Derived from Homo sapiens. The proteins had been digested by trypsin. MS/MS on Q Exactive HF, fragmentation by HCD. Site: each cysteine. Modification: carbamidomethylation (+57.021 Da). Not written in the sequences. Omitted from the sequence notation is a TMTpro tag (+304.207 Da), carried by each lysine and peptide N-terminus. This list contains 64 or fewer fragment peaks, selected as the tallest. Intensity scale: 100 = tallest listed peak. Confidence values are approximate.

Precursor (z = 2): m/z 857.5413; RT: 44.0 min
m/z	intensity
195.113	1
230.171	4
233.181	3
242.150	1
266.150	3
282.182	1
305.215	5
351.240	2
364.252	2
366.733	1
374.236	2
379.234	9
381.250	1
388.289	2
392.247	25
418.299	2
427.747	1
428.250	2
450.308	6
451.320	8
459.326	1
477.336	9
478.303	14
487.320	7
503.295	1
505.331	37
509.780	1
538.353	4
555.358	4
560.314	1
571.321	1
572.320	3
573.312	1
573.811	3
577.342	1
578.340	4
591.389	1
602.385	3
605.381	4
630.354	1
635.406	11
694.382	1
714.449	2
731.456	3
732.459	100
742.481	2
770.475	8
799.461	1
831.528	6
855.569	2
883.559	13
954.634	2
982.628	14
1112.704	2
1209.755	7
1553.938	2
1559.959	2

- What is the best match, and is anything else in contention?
    SLPPALVPPSK | 99%

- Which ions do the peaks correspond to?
  y1 (451.320) | y2 (538.353) | y3 (635.406) | y4 (732.459) | y5 (831.528) | y8 (1112.704) | y9 (1209.755) | y9^2+ (605.381) | b1 (392.247) | b2 (505.331) | b3 (602.385) | b5 (770.475) | b6 (883.559) | b7 (982.628) | y4-H2O (714.449) | b2-H2O (487.320) | a1 (364.252) | a2 (477.336) | a5 (742.481) | a6 (855.569) | a7 (954.634) | internal-PP (195.113) | internal-PPA (266.150) | internal-PAL (282.182) | internal-LPPA (379.234) | internal-PALV (381.250) | internal-PPALV (478.303) | tag ion (305.215)

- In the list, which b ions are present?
  b1, b2, b3, b5, b6 and b7.

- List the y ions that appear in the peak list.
  y1, y2, y3, y4, y5, y8 and y9.

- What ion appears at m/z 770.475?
  m/z 770.475 is identified as b5, representing the first 5 residues (SLPPA), charge 1+.

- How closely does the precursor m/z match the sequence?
  Compared with the calculated m/z (857.5416), the error amounts to -0.3 ppm.